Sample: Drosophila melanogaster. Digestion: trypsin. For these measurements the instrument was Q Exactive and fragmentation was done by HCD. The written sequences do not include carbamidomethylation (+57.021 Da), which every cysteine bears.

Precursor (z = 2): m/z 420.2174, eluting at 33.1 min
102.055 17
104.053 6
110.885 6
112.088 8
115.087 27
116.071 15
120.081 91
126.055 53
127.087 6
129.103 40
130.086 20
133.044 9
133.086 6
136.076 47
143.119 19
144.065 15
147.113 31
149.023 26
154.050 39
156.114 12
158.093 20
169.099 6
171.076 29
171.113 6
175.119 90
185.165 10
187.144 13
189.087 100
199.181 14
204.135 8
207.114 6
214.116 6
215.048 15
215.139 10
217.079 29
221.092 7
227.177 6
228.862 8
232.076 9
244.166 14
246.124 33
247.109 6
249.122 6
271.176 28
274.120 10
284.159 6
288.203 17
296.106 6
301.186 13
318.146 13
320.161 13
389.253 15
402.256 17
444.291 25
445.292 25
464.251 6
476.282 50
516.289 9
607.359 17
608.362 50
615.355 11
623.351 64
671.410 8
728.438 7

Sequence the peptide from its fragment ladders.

The precursor ion at m/z 420.2174 carries charge 2+, so its neutral mass is 838.420 Da.

The y ions, taken from the C-terminus, build up from water plus a proton (19.018):
y1 175.119: +156.101 = R
y2 288.203: +113.084 = L/I
y3 389.253: +101.050 = T
y4 476.282: +87.029 = S
y5 623.351: +147.069 = F
From the final y ion to the full peptide (MH+): 216.08 = tentatively D + T, or E + S, order unknown

Result: (216.08 Da)FSTLR, incomplete where a mass is shown. L is written for L/I.

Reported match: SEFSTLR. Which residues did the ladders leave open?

216.08 = SE (calculated 216.075)
The peptide's calculated mass is 838.418 Da.

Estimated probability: 0.98
Assigned peaks: imm(E) 102.06, imm(R-NH3) 112.09, imm(F) 120.08, y(1)-NH3 158.09, y(1) 175.12, a(2) 189.09, b(2) 217.08, y(2)-NH3 271.18, y(2) 288.20, y(3) 389.25, y(4) 476.28, y(5) 623.35